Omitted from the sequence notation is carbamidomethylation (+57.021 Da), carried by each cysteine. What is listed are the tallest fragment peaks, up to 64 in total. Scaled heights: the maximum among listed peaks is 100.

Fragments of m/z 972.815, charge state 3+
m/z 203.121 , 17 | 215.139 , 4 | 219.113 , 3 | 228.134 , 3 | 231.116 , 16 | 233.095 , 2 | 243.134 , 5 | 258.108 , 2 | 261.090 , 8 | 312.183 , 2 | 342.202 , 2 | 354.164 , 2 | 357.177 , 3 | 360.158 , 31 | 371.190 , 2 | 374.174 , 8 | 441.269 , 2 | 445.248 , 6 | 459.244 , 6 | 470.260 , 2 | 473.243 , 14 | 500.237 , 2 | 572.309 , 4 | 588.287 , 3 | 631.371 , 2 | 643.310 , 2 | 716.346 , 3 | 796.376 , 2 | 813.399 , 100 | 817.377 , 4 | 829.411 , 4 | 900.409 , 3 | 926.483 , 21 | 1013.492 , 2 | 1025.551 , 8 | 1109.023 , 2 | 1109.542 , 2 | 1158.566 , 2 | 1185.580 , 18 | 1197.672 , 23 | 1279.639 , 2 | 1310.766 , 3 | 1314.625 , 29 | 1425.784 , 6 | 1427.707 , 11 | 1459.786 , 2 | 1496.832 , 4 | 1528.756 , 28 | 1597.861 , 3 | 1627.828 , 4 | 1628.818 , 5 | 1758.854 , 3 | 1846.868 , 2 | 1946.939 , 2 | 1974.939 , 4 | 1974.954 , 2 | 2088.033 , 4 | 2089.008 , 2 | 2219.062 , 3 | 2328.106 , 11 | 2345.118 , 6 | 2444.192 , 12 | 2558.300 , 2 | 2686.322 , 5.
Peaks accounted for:
| m/z | ion |
|---|---|
| 459.244 | y3 +FHR |
| 588.287 | y4 +E |
| 716.346 | y5 +Q |
| 813.399 | y6 +P |
| 926.483 | y7 +I |
| 1025.551 | y8 +V |
| 1185.580 | y9 +C |
| 1314.625 | y10 +E |
| 1427.707 | y11 +I |
| 1528.756 | y12 +T |
| 1627.828 | y13 +V |
| 1758.854 | y14 +M |
| 1974.939 | y16 +ES |
| 2088.033 | y17 +L |
| 2345.118 | y19 +QE |
| 2444.192 | y20 +V |
| 2686.322 | y22 +EI |
| 231.116 | b2 +VM |
| 360.158 | b3 +E |
| 473.243 | b4 +I |
| 572.309 | b5 +V |
| 829.411 | b7 +QE |
| 1158.566 | b10 +LES |
| 796.376 | y6-NH3 |
| 2328.106 | y19-NH3 |
| 203.121 | a2 |
| 445.248 | a4 |
| 215.139 | internal-TI |
| 228.134 | internal-VQ |
| 233.095 | internal-ME-CO |
| 243.134 | internal-EI |
| 258.108 | internal-QE |
| 261.090 | internal-ME |
| 342.202 | internal-EIV |
| 357.177 | internal-VQE |
| 371.190 | internal-QEL |
| 374.174 | internal-MEI |
| 470.260 | internal-EIVQ |
| 500.237 | internal-QELE |
| 1628.818 | y13 iso1 |
Matches:
1. VMEIVQELESMVTIECVIPQEFHR | very strong
Molecular formula: C127H206N32O40S3 | Calculated monoisotopic mass: 2915.4231 Da | Cleavages seen: 18 of 23 | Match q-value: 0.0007 | From protein: K Homology domain-containing protein (NEMVEDRAFT_v1g211503, A7SFJ6) | Neutral mass: 2915.423 Da

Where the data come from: The sample was prepared from Nematostella vectensis. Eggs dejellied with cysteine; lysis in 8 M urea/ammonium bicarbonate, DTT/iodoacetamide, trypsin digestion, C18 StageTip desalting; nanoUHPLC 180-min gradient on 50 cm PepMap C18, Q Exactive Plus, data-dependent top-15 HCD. The digest was prepared with trypsin. The peak lists were processed by MaxQuant, which moves fragments of known charge to their 1+ m/z.